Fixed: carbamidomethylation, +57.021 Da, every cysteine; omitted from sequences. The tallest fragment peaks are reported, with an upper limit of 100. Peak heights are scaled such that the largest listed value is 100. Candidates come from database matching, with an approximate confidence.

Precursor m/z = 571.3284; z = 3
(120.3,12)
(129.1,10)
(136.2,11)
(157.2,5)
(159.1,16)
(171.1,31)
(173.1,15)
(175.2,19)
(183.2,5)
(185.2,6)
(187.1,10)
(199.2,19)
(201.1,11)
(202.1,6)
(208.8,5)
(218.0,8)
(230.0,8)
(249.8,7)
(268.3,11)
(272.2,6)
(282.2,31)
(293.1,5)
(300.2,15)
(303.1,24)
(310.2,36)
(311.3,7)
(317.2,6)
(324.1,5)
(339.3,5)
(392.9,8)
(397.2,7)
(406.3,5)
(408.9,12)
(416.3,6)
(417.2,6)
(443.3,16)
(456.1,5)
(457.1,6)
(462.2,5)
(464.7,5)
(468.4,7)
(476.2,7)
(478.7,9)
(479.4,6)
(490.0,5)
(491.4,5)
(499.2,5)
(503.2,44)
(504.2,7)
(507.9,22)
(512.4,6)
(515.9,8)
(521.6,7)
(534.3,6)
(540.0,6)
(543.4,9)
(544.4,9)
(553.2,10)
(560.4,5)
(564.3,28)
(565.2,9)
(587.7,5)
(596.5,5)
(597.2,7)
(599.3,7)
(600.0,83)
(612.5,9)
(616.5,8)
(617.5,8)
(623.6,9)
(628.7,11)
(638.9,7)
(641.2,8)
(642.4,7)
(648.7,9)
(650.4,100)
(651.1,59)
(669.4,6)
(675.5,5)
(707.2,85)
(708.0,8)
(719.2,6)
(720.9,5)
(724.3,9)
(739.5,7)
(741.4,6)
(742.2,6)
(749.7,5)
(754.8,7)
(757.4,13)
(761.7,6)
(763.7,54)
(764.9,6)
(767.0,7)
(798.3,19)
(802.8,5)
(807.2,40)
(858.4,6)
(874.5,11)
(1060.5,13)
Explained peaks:
175.2	y1
392.9	y7++
443.3	y8++
507.9	y9++
564.3	y10++
600.0	y11++
650.4	y12++
707.2	y13++
763.7	y14++
807.2	y15++
187.1	b2
300.2	b3
648.7	b13++
282.2	b3-H2O
159.1	a2
272.2	a3
Assignment: VSLLTALETPGGRIER (prob. 99%)
Modifications: none | Molecular formula: C74H130N22O24 | Calculated monoisotopic mass: 1710.9628 Da | Matched intensity: 41%

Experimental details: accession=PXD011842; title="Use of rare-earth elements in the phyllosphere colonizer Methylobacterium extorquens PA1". Origin (species): Methylorubrum extorquens PA1. Experimental condition: strain: PA1; material: bacterial cells. Protease used: trypsin. Spectra were acquired by HCD fragmentation; the instrument was Orbitrap Fusion. The fragment scans are low resolution (about ±0.5 m/z).